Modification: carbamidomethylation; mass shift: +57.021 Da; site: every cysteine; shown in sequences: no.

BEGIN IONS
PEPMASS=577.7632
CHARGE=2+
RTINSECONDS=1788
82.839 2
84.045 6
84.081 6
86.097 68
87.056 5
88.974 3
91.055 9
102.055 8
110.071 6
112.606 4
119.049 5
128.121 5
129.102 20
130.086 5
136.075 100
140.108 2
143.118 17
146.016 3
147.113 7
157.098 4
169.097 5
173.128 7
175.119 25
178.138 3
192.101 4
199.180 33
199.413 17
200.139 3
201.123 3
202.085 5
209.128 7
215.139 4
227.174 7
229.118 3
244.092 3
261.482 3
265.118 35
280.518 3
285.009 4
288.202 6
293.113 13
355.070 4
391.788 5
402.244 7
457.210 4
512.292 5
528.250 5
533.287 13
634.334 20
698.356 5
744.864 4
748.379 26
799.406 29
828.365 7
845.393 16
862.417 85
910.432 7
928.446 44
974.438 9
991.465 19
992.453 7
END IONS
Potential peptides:
1. YENNTMNIR 99%
Mods: none | Formula: C47H75N15O17S | Calculated monoisotopic mass: 1153.5186 Da | Matched intensity: 58% | Cleavages seen: 8 of 8 | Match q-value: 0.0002 | Protein: Serine/threonine-protein phosphatase (A0A3Q0KL25) | Position in protein: 323-331 | Protein's organism: Schistosoma mansoni | Observed mass: 1153.512 Da | Order not fixed by the main ion series: none
Fragment annotation: y1 (175.119); y2 (288.202); y3 (402.244); y4 (533.287); y5 (634.334); y6 (748.379); y7 (862.417); y8 (991.465); b2 (293.113); y7-17 (845.393); y8-17 (974.438); a2 (265.118); internal EN (244.092); imm(E-18) (84.045); imm(L/I) (86.097); imm(N) (87.056); imm(E) (102.055); imm(Y) (136.075)
Apparently also in the isolation window: IIETADLSHR, 2+, precursor 577.81. Ions: b2 (227.174); y4 (512.292); y6 (698.356); y7 (799.406); y8 (928.446)

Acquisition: Sample source (organism): Schistosoma mansoni. Digest: trypsin. Instrument for these spectra: Q Exactive HF.